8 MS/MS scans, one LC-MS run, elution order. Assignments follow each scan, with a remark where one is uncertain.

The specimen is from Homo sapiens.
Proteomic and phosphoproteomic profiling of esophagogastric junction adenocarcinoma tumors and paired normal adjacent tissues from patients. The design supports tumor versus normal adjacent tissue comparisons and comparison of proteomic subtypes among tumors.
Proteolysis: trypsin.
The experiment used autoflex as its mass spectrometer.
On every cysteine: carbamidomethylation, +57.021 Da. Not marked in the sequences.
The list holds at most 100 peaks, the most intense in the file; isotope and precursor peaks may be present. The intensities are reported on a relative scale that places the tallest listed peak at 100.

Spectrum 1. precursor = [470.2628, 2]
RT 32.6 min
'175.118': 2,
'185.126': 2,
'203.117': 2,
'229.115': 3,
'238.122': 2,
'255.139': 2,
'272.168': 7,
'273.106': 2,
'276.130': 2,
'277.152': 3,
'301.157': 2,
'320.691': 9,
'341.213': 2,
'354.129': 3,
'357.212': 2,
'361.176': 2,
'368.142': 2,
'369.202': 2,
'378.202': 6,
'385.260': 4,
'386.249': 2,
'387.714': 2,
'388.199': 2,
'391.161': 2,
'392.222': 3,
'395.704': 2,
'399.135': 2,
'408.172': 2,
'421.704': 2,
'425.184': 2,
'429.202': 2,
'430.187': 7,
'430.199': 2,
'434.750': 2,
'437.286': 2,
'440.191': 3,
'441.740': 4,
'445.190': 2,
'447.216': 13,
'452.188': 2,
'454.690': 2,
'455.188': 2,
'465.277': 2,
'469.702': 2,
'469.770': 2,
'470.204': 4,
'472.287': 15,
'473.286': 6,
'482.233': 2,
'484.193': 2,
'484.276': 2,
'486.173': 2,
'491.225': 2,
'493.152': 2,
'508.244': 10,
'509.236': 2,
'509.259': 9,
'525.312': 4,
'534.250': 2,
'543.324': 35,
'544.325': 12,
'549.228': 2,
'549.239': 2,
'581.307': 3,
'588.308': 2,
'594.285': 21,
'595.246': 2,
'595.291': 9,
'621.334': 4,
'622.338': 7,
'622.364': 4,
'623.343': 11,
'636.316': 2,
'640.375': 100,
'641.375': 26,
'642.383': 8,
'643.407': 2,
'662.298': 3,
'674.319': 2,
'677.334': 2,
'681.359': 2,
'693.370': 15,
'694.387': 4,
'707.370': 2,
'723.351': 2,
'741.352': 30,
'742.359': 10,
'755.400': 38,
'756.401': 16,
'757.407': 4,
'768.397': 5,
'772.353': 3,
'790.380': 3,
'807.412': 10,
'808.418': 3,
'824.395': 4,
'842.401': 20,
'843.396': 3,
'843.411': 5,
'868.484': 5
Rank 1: ALDPASLPR
Conf.: secure
Fragment matches:
- 640.375: y6
- 755.400: y7
- 543.324: y5
- 641.375: y6 13C
- 756.401: y7 13C
- 472.287: y4
- 544.325: y5 13C
- 623.343: y6-NH3
- 320.691: y6++
- 642.383: y6 13C2
- 272.168: y2
- 473.286: y4 13C
- 378.202: y7++
- 868.484: y8
- 385.260: y3
- 622.364: y6-H2O
- 757.407: y7 13C2
- 525.312: y5-H2O
- 229.115: int(LD)
- 255.139: y2-NH3
- 369.202: y7-H2O++
- 185.126: b2
- 175.118: y1
- 434.750: y8++

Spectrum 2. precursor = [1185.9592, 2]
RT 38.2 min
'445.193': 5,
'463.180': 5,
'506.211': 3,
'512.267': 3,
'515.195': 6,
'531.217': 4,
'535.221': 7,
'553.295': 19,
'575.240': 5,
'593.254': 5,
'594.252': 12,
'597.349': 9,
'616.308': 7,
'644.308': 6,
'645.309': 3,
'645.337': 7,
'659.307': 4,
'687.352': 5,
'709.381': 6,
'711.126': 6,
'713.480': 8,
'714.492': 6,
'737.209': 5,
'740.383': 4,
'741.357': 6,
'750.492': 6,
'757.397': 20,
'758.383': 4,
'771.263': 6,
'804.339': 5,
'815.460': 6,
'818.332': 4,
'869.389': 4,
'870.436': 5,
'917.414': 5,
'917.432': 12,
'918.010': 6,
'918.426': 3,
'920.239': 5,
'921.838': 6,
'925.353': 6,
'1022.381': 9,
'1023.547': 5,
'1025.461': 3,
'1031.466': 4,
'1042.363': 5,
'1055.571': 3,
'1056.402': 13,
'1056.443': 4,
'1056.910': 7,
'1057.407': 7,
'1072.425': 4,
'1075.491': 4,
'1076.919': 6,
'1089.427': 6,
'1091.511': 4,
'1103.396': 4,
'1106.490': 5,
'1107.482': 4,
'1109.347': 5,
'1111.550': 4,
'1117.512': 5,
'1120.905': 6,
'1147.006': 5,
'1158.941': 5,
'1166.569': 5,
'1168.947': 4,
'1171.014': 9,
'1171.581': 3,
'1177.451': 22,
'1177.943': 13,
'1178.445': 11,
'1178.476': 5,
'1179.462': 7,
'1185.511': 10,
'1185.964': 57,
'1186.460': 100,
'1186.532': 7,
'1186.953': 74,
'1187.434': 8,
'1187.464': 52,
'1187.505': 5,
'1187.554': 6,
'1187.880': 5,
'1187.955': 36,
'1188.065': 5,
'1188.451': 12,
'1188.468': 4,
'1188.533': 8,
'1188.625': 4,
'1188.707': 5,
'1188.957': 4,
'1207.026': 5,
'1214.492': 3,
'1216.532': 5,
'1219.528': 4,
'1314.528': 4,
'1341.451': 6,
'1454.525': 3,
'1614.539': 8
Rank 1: CVAEALLCNGQDDCGDSSDER
Conf.: secure
Fragment matches:
- 1186.460: precursor++ 13C
- 1186.953: precursor++ 13C2
- 1185.964: precursor++
- 1187.464: precursor++ 13C3
- 1177.451: precursor-NH3++
- 757.397: b7
- 1056.402: y19++
- 1177.943: precursor-NH3++ 13C
- 1178.445: precursor-NH3++ 13C2
- 1614.539: y14
- 616.308: a6
- 1056.910: y19++ 13C
- 1057.407: y19++ 13C2
- 644.308: b6
- 917.414: b8
- 575.240: y5-H2O
- 1216.532: b11
- 593.254: y5
- 1031.466: b9
- 1314.528: b12-NH3
- 531.217: b5
- 506.211: y4
- 1454.525: y13
- 645.309: b6 13C

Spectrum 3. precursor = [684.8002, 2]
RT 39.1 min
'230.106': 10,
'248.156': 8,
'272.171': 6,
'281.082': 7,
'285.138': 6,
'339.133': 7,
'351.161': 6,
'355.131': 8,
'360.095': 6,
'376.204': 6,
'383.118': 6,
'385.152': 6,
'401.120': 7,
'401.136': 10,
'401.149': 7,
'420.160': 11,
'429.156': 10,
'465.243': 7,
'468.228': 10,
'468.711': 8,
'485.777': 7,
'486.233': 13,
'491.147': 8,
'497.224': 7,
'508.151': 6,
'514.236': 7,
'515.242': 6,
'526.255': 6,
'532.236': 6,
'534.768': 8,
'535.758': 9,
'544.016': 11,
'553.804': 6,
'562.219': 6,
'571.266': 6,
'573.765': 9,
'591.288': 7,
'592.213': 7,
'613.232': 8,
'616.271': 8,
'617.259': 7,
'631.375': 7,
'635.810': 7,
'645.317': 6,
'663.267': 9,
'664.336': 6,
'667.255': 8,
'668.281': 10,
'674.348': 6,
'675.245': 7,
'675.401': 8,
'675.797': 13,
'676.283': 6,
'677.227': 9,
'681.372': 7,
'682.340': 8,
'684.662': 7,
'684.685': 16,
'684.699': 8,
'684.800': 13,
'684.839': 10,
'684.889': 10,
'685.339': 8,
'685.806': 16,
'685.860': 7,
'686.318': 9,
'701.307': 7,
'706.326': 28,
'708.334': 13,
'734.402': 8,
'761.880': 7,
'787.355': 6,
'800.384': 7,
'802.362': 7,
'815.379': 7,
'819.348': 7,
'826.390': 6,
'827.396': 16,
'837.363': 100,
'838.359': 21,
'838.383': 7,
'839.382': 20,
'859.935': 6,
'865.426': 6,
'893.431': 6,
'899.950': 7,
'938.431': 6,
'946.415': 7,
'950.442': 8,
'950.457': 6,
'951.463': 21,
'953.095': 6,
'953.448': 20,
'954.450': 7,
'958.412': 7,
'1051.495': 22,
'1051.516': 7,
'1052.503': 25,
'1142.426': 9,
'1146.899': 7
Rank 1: GMETIMDDEVTK
Conf.: secure
Fragment matches:
- 837.363: y7
- 706.326: y6
- 1052.503: y9 13C
- 1051.495: y9
- 838.359: y7 13C
- 684.800: precursor++
- 675.797: precursor-H2O++
- 248.156: y2
- 491.147: int(MDDE)
- 514.236: b5-H2O
- 819.348: y7-H2O
- 401.149: b4-H2O
- 591.288: y5
- 950.457: y8
- 526.255: y9++
- 532.236: b5
- 676.283: precursor-NH3++

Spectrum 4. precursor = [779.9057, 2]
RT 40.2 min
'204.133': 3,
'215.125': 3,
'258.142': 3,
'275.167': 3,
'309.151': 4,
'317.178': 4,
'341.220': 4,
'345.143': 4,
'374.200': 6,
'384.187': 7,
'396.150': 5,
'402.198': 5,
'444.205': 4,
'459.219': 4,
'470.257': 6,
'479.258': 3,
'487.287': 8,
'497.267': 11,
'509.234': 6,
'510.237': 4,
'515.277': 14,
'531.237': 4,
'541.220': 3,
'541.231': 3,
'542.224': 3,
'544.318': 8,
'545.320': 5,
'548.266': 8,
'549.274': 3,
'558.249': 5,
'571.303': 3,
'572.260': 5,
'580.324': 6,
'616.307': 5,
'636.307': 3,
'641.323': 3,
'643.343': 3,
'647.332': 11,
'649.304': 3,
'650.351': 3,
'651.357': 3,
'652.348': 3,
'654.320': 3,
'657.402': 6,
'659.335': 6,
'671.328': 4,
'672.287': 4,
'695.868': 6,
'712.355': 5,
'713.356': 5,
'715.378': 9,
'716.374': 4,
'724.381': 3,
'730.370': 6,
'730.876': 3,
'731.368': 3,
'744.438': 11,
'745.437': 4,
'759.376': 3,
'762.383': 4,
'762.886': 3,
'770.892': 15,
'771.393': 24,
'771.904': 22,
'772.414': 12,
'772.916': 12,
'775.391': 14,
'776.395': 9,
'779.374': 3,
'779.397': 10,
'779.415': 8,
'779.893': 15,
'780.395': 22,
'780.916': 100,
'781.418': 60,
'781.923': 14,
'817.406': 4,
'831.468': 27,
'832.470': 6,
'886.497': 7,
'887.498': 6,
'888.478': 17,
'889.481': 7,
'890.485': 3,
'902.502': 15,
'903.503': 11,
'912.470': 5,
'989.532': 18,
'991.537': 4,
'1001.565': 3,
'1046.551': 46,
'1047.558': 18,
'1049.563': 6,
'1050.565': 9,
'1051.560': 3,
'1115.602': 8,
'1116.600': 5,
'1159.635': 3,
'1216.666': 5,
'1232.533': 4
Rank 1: VNTENLLQVENTGK
Conf.: secure
Fragment matches:
- 771.393: precursor-NH3++
- 888.478: y8
- 770.892: precursor-H2O++
- 775.391: y7
- 647.332: y6
- 776.395: y7 13C
- 548.266: y5
- 1115.602: y10
- 889.481: y8 13C
- 730.370: y13++
- 470.257: int(ENLL)
- 558.249: b5
- 402.198: y4-NH3
- 912.470: b8
- 1116.600: y10 13C
- 671.328: b6
- 444.205: b4
- 531.237: y5-NH3
- 341.220: int(NLL)
- 643.343: a6
- 549.274: y5 13C
- 730.876: y13++ 13C
- 890.485: y8 13C2
- 654.320: b6-NH3
- 1001.565: y9
- 541.231: b5-NH3
- 204.133: y2

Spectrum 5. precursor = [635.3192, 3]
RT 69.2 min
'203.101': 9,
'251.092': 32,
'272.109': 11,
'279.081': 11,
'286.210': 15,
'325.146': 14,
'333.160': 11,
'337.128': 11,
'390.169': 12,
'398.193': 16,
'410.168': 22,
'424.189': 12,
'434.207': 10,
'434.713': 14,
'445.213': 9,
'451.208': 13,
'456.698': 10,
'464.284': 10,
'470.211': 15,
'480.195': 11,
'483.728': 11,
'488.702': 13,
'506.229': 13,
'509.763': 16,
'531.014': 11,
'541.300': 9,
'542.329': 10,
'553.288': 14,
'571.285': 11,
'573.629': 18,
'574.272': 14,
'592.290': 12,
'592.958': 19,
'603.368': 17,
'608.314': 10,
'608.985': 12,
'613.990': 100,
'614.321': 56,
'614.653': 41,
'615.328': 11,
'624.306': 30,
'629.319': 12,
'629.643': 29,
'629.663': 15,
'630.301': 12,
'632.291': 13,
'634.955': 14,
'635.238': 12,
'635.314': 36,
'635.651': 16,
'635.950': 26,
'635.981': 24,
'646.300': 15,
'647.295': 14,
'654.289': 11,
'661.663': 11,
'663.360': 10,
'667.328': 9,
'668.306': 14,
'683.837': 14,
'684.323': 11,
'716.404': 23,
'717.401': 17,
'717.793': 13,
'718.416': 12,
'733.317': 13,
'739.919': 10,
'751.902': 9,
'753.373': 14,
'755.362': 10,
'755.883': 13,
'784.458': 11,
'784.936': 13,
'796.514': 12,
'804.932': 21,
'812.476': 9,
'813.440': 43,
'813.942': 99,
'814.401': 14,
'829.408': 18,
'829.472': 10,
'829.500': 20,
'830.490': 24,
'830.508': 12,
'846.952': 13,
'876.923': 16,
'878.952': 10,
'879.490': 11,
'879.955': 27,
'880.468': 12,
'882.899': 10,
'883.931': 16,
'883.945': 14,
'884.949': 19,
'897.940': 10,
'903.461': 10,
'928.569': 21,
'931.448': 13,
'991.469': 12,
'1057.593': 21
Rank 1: M(+15.99)MGGLGFHEVLNNLISR
Conf.: uncertain
Lower-ranked matches: MM(+15.99)GGLGFHEVLNNLISR, outside chance
The peaks do not settle the modification site.
Fragment matches, assuming the first:
- 613.990: precursor-CH4SO+++
- 614.321: precursor-CH4SO+++ 13C
- 813.440: y15++
- 614.653: precursor-CH4SO+++ 13C2
- 251.092: a2
- 629.643: precursor-NH3+++
- 716.404: y6
- 928.569: y8
- 1057.593: y9
- 804.932: y15-NH3++
- 829.500: y7
- 717.401: y6 13C
- 646.300: b7-CH4SO
- 784.936: y14++
- 488.702: b9++
- 830.508: y7 13C
- 629.319: precursor-H2O+++
- 424.189: b8++
- 279.081: b2
- 878.952: y16++
- 812.476: y7-NH3

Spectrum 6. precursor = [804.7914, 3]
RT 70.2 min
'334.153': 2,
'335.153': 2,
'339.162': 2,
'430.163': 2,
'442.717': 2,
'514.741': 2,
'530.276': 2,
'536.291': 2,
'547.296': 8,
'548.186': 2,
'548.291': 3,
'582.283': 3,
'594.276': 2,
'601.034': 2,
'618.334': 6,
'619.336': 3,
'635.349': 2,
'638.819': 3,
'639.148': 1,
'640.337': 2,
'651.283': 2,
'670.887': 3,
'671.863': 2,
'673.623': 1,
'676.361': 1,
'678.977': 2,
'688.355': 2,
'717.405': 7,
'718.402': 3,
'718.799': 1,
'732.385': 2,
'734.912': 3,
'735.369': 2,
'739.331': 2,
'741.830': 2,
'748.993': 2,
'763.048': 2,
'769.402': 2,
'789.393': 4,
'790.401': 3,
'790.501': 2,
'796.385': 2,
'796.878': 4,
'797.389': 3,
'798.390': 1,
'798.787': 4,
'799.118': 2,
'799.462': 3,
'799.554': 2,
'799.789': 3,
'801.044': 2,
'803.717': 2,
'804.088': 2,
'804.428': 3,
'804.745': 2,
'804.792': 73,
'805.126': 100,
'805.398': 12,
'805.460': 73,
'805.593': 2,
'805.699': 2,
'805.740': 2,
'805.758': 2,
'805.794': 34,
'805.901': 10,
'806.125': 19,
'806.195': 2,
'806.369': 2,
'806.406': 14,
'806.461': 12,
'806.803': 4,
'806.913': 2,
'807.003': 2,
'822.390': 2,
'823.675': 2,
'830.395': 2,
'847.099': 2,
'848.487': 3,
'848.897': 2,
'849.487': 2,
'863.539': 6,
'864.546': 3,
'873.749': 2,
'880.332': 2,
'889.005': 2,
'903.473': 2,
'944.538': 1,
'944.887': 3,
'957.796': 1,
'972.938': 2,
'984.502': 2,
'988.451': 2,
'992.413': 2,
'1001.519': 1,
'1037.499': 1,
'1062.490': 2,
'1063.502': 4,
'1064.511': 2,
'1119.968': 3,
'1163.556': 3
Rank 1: LGNVRPLLHGSPVQNIVGILCR
Conf.: probable
Fragment matches:
- 805.126: precursor+++ 13C
- 804.792: precursor+++
- 805.460: precursor+++ 13C2
- 717.405: y6
- 618.334: y5
- 863.539: b8
- 798.787: precursor-H2O+++
- 619.336: y5 13C
- 848.487: b16++
- 864.546: b8 13C
- 718.402: y6 13C
- 670.887: b13++
- 734.912: b14++
- 889.005: b17-H2O++
- 799.118: precursor-H2O+++ 13C
- 944.538: y8
Likely also present: WFLTCINQPQFR, charge 2, m/z 805.40; its peaks: b2 334.153, y4 547.296, y6 789.393, b8 1063.502, y9 1163.556

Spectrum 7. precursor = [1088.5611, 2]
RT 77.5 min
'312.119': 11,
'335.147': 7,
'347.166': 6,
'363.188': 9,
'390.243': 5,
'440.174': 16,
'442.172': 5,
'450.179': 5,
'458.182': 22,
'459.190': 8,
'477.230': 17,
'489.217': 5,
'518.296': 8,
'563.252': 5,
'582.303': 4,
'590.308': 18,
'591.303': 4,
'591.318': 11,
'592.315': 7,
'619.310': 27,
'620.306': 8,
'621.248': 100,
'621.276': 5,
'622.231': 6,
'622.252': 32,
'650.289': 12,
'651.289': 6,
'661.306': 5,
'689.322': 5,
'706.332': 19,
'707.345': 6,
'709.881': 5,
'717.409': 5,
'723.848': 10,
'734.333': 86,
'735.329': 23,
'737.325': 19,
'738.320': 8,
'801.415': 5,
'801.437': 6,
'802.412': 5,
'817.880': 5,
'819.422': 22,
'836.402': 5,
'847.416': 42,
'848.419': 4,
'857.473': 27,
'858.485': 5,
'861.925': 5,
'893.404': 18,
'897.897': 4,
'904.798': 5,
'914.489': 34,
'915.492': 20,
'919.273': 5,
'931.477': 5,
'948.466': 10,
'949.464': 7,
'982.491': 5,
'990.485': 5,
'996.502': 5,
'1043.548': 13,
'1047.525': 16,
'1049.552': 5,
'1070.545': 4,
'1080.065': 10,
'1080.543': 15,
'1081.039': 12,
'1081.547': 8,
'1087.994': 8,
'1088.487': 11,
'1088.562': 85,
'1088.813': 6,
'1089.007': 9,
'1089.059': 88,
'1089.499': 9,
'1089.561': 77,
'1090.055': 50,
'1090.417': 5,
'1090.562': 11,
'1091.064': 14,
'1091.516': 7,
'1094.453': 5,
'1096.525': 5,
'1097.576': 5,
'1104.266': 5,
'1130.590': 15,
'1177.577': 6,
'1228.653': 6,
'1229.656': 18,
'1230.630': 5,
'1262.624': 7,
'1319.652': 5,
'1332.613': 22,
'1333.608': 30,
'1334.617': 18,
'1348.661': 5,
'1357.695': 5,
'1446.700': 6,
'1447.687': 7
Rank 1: GLSFDVSLEVSQGPGLLNDTK
Conf.: secure
Fragment matches:
- 1089.059: precursor++ 13C
- 1088.562: precursor++
- 1089.561: precursor++ 13C2
- 1090.055: precursor++ 13C3
- 914.489: y9
- 857.473: y8
- 619.310: b6
- 819.422: b8
- 915.492: y9 13C
- 706.332: b7
- 590.308: y5
- 477.230: y4
- 1047.525: b10
- 948.466: b9
- 363.188: y3
- 1262.624: b12
- 949.464: b9 13C
- 1228.653: y12
- 801.415: b8-H2O
- 1357.695: y13
- 1319.652: b13
- 802.412: b8-H2O 13C

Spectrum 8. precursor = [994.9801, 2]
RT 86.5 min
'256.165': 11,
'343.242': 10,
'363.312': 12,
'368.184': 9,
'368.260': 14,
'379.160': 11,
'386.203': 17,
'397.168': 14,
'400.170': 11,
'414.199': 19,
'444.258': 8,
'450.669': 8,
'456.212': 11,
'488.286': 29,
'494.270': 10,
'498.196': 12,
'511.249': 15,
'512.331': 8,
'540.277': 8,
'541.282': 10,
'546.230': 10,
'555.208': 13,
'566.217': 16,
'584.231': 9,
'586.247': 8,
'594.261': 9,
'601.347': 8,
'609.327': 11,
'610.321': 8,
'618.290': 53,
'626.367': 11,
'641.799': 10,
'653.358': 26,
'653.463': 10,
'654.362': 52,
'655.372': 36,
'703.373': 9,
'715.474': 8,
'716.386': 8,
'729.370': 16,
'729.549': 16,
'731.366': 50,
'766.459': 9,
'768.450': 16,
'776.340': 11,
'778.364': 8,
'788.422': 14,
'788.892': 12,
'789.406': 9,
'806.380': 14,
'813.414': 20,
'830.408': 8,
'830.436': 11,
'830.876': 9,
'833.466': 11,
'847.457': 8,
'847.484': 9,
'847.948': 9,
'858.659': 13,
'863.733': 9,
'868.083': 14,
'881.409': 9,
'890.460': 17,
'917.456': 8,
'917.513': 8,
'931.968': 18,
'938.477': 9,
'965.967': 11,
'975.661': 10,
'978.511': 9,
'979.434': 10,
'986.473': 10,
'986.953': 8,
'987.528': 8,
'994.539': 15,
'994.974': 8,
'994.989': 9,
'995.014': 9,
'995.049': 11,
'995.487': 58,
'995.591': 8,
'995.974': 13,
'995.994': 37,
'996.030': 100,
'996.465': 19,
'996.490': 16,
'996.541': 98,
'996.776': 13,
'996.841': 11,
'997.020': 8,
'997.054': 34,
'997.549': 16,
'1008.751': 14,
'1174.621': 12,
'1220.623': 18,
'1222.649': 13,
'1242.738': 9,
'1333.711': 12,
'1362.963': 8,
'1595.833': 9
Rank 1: GQDLMGDVYFFDIPFPK
Conf.: probable
Fragment matches:
- 488.286: y4
- 414.199: b4
- 386.203: a4
- 397.168: b4-NH3
- 979.434: b9
- 986.473: precursor-NH3++
- 716.386: y6
- 994.974: precursor++